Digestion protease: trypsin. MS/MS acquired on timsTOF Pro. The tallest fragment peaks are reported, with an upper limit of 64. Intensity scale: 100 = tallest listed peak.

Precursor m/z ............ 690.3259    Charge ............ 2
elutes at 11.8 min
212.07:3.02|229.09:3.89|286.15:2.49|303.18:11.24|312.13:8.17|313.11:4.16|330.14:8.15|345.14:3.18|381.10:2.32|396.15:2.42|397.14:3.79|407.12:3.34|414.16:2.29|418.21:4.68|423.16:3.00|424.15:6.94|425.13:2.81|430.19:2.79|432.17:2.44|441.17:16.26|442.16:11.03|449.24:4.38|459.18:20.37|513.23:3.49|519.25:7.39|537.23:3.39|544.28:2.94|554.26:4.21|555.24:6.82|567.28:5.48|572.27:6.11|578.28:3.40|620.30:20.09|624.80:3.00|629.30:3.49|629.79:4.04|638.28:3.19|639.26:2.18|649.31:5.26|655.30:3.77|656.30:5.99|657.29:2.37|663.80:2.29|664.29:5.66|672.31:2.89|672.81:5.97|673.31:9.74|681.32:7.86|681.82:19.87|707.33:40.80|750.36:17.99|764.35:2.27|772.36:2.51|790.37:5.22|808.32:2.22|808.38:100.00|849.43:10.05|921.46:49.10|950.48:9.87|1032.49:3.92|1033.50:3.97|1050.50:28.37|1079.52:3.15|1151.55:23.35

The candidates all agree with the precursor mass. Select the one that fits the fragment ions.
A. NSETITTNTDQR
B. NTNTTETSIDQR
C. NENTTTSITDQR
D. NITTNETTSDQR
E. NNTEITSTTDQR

Answer: E

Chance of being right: 99%
Peak assignments:
| m/z | ion |
|---|---|
| 212.07 | b2-NH3 |
| 229.09 | b2 |
| 286.15 | y2-NH3 |
| 303.18 | y2 |
| 312.13 | b3-H2O |
| 313.11 | b3-NH3 |
| 330.14 | b3 |
| 345.14 | int NTE |
| 418.21 | y3 |
| 441.17 | b4-H2O |
| 459.18 | b4 |
| 519.25 | y4 |
| 544.28 | a5 |
| 554.26 | b5-H2O |
| 555.24 | b5-NH3 |
| 567.28 | y10-H2O++ |
| 572.27 | b5 |
| 620.30 | y5 |
| 655.30 | b6-H2O |
| 673.31 | b6 |
| 681.32 | parent-H2O++ |
| 681.82 | parent-NH3++ |
| 707.33 | y6 |
| 790.37 | y7-H2O |
| 808.38 | y7 |
| 921.46 | y8 |
| 1032.49 | y9-H2O |
| 1033.50 | y9-H2O iso1 |
| 1050.50 | y9 |
| 1151.55 | y10 |